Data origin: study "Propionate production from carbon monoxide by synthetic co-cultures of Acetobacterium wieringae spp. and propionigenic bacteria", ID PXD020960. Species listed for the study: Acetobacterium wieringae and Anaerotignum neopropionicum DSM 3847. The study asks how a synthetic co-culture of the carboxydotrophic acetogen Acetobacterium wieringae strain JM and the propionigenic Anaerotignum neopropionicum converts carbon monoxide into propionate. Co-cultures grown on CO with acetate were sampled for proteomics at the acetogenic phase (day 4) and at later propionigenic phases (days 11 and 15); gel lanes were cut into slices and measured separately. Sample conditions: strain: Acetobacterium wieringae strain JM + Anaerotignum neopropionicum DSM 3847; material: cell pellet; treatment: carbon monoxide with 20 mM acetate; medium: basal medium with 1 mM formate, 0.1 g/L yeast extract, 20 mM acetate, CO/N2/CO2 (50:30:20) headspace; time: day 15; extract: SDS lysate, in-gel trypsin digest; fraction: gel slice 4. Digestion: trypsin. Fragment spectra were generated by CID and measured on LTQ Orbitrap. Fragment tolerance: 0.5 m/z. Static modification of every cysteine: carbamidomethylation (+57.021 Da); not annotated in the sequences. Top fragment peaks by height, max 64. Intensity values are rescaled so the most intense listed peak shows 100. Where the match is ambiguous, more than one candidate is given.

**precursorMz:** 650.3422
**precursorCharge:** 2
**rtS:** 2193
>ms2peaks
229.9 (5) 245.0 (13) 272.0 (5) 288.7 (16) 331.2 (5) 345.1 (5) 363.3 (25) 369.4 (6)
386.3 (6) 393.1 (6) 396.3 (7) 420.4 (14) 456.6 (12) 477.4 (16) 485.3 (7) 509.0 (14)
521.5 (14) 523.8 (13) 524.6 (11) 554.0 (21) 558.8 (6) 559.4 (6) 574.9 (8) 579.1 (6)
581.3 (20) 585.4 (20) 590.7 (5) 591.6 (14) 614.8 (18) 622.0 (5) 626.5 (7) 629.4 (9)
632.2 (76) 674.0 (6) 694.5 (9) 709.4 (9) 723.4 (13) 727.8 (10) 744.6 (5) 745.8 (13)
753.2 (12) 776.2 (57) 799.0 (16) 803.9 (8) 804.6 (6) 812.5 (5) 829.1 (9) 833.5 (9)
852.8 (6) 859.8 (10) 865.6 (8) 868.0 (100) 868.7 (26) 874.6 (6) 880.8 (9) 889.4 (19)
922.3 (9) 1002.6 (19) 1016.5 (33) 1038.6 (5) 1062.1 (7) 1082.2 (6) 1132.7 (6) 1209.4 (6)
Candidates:
#1 [-17.0265]-QVSLLGQESIDK | 0.98
PTMs: cyclisation to pyroglutamate on the N-terminus
Calculated monoisotopic mass: 1298.6718 Da
Precursor mass error: -1.5 ppm
Matched intensity: 15%
Bond coverage: 6 of 11
Precursor neutral mass: 1298.670 Da
Assignments: 776.2 y7, 889.4 y8, 1002.6 y9, 581.3 b6, 709.4 b7, 1038.6 b10, 393.1 b4-H2O